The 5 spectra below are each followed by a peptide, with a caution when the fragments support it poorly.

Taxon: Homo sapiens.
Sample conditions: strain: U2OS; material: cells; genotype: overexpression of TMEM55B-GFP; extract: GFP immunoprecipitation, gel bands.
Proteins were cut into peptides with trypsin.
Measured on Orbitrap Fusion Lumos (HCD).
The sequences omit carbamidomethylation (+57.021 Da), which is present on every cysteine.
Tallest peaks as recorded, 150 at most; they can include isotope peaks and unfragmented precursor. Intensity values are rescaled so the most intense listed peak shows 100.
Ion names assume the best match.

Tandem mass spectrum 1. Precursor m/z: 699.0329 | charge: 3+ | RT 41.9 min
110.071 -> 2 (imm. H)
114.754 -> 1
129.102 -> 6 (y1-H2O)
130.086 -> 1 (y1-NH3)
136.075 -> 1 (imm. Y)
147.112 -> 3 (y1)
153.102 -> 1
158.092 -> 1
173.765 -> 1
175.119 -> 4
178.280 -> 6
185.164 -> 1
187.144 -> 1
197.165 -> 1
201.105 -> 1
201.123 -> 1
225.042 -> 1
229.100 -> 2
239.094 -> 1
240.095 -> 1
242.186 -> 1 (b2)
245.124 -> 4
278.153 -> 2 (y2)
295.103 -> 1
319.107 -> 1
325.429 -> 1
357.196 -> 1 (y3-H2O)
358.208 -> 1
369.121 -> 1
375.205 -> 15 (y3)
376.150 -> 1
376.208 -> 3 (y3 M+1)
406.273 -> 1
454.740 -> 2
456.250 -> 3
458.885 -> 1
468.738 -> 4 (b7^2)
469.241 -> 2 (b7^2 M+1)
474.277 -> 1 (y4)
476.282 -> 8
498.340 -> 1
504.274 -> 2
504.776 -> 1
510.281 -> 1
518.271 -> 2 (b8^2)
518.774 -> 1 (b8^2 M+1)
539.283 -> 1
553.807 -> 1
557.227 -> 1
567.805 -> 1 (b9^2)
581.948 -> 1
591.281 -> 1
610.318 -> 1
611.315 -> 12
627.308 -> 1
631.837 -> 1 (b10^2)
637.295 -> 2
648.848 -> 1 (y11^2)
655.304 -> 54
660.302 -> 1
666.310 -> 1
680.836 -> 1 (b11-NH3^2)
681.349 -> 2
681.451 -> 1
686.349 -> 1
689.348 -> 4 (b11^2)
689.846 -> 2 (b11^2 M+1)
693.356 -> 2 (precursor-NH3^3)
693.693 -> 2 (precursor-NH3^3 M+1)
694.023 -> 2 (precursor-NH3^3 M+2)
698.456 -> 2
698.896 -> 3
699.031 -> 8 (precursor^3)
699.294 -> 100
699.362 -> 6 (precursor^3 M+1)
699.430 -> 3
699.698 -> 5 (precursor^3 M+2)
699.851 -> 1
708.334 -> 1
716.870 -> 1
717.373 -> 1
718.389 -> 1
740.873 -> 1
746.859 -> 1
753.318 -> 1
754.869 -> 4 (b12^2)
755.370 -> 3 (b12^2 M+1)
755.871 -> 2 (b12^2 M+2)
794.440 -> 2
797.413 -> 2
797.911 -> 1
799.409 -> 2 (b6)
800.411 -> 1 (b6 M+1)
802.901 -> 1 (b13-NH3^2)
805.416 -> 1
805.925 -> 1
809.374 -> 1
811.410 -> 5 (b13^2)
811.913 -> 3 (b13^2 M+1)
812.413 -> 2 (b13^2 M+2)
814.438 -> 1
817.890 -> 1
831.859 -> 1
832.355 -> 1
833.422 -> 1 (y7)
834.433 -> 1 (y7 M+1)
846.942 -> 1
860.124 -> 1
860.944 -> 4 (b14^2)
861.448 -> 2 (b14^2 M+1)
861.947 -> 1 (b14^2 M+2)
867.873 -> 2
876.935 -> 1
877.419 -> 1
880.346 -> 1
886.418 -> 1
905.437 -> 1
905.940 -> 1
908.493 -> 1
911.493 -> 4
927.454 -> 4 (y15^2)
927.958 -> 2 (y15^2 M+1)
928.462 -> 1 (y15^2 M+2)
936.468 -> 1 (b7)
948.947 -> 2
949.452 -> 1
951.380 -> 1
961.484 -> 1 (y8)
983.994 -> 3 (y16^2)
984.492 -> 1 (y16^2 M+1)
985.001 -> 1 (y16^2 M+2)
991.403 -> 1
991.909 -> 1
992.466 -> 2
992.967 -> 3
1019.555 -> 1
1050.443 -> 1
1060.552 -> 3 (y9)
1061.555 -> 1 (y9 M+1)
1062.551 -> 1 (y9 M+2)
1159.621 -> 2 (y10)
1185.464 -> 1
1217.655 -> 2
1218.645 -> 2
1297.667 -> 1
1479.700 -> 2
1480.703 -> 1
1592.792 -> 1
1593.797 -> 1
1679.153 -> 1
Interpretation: KLYEQHHVVQDMLVPMK (almost certain)
Elemental formula: C94H151N25O25S2; Cleavages seen: 13 of 16; From protein: Delta(24)-sterol reductase (DHCR24, Q15392); Precursor neutral mass: 2094.077 Da; Order taken from the database: Y3-H6

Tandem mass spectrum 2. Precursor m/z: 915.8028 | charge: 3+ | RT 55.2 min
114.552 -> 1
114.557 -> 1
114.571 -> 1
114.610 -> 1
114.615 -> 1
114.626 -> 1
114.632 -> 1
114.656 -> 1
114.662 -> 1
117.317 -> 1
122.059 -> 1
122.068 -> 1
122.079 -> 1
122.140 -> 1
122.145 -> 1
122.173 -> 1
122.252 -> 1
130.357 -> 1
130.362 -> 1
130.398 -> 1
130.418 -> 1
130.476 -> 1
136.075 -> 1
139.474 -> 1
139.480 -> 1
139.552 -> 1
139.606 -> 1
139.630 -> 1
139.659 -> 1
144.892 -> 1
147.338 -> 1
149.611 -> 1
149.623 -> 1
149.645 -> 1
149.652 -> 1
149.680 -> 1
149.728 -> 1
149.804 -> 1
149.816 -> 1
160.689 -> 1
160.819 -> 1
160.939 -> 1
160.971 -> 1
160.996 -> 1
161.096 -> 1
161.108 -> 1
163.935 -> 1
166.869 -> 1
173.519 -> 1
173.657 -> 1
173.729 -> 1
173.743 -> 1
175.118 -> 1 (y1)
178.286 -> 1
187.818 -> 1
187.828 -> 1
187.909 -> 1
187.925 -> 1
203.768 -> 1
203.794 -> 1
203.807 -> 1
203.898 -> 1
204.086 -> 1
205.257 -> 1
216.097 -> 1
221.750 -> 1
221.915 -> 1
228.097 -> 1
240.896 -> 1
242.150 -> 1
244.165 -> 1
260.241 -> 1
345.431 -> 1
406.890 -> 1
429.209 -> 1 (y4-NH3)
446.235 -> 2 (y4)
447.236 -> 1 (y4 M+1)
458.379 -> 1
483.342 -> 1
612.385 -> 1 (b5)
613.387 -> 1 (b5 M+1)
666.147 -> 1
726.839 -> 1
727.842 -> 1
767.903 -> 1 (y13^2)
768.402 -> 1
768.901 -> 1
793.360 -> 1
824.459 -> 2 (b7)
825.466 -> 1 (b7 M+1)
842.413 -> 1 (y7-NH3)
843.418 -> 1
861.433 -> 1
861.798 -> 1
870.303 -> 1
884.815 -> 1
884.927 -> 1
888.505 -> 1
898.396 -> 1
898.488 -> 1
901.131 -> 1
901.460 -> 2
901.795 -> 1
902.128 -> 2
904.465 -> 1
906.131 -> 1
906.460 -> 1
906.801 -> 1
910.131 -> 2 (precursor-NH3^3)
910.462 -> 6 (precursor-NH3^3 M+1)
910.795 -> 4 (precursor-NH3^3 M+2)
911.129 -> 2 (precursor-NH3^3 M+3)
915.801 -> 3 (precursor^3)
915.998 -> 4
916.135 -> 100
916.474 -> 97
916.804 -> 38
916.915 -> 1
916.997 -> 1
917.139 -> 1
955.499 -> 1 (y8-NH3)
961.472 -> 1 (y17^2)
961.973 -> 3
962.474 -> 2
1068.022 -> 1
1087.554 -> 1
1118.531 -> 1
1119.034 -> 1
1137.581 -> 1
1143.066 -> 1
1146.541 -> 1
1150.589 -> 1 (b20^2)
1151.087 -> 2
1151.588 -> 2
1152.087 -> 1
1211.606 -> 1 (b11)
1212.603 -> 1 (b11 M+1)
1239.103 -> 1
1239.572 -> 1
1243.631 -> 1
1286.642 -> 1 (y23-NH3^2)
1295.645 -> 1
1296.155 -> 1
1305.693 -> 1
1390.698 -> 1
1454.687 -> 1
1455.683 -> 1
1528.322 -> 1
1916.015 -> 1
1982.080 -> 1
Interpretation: RLQITPDSNGEQFSSLIQREPSSR (about even)
Precursor neutral mass: 2744.387 Da

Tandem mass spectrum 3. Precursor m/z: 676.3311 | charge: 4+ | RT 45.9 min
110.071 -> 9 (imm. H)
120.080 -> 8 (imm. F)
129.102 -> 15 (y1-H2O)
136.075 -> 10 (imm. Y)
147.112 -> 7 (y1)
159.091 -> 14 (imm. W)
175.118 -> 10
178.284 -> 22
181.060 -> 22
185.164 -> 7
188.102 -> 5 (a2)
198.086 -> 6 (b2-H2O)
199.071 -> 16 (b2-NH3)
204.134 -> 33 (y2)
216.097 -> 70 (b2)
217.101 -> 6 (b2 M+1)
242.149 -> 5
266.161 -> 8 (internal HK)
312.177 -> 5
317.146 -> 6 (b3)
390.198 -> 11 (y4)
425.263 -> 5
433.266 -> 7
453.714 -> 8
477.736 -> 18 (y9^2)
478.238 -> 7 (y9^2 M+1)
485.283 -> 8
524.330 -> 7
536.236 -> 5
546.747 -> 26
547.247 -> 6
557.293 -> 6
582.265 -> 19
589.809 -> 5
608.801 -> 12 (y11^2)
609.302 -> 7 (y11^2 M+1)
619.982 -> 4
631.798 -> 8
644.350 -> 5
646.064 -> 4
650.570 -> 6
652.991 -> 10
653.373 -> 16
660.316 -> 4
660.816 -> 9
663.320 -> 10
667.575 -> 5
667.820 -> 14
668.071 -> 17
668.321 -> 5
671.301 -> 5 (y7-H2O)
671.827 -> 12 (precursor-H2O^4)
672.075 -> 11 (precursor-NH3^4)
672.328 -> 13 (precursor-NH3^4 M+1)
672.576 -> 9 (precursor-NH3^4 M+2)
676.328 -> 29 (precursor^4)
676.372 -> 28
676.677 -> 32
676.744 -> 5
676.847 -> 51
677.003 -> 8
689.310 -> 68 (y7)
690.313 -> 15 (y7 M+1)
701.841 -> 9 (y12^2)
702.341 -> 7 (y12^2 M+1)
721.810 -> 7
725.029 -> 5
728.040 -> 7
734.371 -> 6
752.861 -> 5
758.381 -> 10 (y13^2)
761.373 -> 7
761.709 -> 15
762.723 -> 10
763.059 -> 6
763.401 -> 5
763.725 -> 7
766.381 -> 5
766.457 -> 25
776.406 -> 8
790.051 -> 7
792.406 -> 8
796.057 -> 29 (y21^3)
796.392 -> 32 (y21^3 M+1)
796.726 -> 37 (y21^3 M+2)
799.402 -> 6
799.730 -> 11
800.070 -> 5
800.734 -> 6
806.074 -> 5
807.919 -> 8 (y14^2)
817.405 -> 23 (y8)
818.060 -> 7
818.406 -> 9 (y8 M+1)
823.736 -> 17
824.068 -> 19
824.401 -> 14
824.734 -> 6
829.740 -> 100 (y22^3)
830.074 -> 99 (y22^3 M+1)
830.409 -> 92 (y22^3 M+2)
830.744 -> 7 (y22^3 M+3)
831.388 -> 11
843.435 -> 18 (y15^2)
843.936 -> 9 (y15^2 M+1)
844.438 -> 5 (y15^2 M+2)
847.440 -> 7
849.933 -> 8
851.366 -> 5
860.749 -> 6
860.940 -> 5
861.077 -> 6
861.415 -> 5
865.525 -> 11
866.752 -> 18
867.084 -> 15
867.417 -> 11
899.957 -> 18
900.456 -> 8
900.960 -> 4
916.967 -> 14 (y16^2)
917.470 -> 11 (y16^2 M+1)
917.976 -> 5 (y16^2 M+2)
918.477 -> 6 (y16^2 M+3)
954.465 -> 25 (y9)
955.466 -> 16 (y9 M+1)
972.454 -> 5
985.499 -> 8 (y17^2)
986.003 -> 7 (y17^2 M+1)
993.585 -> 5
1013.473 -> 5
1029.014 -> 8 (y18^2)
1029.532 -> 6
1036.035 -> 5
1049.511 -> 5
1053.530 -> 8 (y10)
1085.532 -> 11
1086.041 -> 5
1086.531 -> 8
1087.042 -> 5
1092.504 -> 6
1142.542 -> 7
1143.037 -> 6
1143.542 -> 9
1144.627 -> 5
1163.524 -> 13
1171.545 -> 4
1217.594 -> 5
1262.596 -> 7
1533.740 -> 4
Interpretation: SQTSQNSHFAVLWYVHKPSDADGK (almost certain)
Elemental formula: C120H176N34O38; Cleavages seen: 17 of 23; From protein: Immunoglobulin superfamily member 3 (IGSF3, O75054); Precursor neutral mass: 2701.295 Da; Order taken from the database: S1-Q2, S4-N6, P18-D20, A21-D22

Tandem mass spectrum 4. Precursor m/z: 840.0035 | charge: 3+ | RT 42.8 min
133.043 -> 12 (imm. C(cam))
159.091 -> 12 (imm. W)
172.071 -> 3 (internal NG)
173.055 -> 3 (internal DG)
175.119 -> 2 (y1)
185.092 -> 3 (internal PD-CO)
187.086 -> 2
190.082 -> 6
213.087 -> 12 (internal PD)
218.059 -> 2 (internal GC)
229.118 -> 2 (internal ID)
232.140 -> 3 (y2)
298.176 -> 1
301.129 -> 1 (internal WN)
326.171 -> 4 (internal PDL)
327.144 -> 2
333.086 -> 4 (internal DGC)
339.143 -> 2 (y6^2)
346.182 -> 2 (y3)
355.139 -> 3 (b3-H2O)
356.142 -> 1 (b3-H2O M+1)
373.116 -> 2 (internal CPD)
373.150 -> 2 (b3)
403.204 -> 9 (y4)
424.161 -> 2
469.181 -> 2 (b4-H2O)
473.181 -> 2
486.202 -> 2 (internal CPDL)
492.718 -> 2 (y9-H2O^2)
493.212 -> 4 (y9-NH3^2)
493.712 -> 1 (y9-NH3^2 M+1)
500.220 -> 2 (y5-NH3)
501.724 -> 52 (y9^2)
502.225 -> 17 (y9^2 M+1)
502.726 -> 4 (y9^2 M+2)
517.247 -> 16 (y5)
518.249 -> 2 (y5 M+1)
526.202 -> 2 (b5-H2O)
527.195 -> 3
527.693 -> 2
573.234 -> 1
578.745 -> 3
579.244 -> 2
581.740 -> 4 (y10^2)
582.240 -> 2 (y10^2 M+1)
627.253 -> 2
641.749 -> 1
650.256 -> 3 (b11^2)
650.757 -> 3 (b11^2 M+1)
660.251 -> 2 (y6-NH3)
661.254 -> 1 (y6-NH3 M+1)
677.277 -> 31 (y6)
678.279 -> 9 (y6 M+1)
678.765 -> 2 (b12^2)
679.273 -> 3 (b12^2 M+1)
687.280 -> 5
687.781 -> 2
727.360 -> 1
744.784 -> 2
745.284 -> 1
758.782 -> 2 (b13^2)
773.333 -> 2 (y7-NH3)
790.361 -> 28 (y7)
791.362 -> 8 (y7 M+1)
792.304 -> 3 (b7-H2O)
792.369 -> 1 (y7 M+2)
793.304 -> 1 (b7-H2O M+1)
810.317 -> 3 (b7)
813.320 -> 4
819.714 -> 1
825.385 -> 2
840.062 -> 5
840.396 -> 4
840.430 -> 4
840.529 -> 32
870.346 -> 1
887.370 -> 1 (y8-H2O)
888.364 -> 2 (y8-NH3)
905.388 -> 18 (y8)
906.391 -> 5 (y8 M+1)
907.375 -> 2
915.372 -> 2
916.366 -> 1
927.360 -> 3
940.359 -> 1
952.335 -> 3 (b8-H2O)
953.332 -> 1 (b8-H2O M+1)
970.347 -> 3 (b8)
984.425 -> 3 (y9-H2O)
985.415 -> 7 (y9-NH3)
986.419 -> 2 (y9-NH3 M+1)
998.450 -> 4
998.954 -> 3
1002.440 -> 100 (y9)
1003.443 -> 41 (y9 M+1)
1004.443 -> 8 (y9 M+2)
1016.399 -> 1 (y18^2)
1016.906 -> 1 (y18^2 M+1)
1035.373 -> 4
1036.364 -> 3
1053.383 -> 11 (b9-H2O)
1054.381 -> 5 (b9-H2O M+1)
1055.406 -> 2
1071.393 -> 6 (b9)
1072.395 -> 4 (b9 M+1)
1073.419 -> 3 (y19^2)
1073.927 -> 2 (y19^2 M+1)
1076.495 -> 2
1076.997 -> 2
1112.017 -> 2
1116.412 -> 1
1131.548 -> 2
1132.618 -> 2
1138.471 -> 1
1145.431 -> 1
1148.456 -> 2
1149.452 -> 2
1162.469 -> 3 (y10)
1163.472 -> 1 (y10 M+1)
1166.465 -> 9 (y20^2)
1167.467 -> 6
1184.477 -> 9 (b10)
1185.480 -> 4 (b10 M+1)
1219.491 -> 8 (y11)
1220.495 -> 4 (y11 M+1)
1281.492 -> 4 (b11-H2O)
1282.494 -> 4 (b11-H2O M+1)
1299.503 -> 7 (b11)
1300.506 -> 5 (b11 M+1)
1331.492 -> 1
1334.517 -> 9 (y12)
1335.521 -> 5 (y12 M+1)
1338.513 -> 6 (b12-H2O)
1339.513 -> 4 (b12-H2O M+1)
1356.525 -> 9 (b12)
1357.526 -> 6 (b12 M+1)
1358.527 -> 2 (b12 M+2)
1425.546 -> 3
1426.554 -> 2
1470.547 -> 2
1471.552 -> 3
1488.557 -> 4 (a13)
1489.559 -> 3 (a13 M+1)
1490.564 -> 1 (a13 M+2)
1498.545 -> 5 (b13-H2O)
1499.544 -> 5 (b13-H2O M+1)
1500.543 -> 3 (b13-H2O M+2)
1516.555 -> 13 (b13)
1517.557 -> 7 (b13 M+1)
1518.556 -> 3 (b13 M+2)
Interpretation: EGWNGEHCTIDGCPDLCNGNGR (almost certain)
Elemental formula: C99H148N34O38S3; Cleavages seen: 18 of 21; From protein: Isoform 2 of Teneurin-2 (TENM2, Q9NT68-2); Precursor neutral mass: 2516.989 Da; Order taken from the database: E1-G2, G5-H7

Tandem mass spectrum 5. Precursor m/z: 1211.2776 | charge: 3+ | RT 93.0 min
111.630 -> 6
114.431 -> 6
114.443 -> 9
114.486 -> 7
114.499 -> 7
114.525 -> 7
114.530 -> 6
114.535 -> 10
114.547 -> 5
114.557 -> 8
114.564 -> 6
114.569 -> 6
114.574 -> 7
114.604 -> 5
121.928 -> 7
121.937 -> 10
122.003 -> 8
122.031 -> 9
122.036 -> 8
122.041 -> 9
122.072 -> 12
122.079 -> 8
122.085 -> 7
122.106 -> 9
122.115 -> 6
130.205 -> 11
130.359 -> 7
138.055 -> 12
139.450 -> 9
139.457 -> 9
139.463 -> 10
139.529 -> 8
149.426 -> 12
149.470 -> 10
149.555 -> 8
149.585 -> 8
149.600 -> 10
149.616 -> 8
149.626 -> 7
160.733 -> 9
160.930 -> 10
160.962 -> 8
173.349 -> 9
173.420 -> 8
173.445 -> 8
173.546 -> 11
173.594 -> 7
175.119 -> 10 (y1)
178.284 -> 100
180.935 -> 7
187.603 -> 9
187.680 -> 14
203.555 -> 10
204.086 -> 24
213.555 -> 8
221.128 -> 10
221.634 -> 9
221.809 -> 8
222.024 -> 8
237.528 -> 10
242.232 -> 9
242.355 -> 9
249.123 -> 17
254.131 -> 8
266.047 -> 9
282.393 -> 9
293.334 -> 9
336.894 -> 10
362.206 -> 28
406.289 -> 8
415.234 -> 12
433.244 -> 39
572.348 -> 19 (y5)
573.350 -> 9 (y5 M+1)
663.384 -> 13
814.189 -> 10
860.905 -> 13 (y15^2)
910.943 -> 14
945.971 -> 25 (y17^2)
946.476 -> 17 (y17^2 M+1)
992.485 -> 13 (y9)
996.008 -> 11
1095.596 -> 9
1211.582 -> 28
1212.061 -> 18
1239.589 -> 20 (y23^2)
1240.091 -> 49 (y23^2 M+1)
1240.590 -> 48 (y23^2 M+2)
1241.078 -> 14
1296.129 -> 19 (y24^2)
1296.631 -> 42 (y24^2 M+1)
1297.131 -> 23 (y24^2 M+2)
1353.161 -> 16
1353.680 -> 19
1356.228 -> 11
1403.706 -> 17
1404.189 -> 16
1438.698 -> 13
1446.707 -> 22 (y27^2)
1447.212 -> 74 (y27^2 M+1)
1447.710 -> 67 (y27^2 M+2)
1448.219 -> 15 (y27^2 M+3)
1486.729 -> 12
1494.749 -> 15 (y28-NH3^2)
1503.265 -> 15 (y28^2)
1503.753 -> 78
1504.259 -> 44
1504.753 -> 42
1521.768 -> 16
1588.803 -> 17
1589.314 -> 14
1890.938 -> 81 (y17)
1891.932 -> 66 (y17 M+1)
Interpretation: VDQNGIISTLLGSNDLTAVRPLSCDSSMDVAQVR (highly likely)
Elemental formula: C150H255N45O55S2; Cleavages seen: 9 of 33; From protein: Teneurin-2 (TENM2, Q9NT68); Precursor neutral mass: 3630.811 Da; Order taken from the database: V1-I6, S8-L10, G12-T17, A18-V19, R20-D25, S26-D29, V30-V33